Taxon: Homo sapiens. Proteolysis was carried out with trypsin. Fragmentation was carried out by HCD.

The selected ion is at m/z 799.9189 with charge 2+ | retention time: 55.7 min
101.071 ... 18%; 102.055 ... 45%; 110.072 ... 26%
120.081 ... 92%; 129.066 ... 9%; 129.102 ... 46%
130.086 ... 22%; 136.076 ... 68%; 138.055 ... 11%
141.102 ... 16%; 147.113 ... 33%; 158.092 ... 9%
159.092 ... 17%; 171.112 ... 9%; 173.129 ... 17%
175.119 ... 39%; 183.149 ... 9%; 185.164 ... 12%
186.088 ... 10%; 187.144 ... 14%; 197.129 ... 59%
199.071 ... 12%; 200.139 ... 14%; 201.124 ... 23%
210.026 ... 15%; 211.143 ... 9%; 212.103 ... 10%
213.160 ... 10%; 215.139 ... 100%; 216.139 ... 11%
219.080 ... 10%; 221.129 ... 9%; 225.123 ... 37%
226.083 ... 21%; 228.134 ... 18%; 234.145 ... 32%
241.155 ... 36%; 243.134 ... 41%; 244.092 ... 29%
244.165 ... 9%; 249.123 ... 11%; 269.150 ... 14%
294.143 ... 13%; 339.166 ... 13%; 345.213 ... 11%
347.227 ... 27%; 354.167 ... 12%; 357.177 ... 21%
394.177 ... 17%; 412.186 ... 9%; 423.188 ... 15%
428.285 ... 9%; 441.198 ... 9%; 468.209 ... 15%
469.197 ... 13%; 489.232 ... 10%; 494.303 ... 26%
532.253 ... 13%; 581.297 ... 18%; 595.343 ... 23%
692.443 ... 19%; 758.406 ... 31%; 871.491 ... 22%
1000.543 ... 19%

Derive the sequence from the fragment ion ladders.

The neutral mass is 1597.823 Da for the 2+ precursor at m/z 799.9189.

From a start of water plus a proton (19.018), the y ions read from the C-terminal end:
y1 147.113: +128.095 = K
y2 234.145: +87.032 = S
y3 347.227: +113.082 = L/I
y4 494.303: +147.076 = F
y5 595.343: +101.040 = T
y6 758.406: +163.063 = Y
y7 871.491: +113.085 = L/I
y8 1000.543: +129.052 = E
The gap from the last y ion to the whole peptide (MH+) is 598.29, which corresponds to a gap of unknown composition

The steps fix [598.29 Da]ELYTFLSK, where a mass stands for residues that they leave open. Mass does not tell L from I, so L stands for either.

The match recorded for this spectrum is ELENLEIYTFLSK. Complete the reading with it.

598.29: ELENL, 598.296 by calculation
Its calculated mass is 1597.824 Da, and the precursor gives 1597.823.

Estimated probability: 0.99
Assignments: 215.139: a2, 120.081: imm(F), 136.076: imm(Y), 129.102: y1-H2O, 102.055: a1, 243.134: b2, 225.123: b2-H2O, 147.113: y1, 234.145: y2, 758.406: y6, 244.092: int. EN, 347.227: y3, 494.303: y4, 595.343: y5, 201.124: int. LS, 871.491: y7, 130.086: y1-NH3, 226.083: int. EN-H2O, 357.177: int. LEN, 1000.543: y8, 581.297: b5-H2O, 228.134: int. NL, 173.129: int. LS-CO, 394.177: int. YTF-H2O, 468.209: b4-H2O, 200.139: int. NL-CO, 469.197: b4-NH3, 339.166: int. LEN-H2O, 354.167: b3-H2O, 249.123: int. TF, 412.186: int. YTF, 221.129: int. TF-CO